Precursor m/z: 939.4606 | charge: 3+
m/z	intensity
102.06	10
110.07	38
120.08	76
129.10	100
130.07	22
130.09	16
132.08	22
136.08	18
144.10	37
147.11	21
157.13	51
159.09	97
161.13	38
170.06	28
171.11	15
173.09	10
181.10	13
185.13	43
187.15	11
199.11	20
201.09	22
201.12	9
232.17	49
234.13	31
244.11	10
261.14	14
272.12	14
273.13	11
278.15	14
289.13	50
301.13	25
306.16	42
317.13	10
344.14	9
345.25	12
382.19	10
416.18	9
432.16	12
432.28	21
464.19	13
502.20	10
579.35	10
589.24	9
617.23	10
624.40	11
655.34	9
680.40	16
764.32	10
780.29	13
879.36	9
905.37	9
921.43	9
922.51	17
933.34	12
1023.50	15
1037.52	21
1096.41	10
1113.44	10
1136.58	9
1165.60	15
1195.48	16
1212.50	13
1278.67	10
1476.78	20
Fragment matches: none
What it could be: unassigned
Observed mass: 2815.360 Da

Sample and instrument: Derived from Neurospora crassa. Proteolysis was carried out with trypsin. The data come from Q Exactive.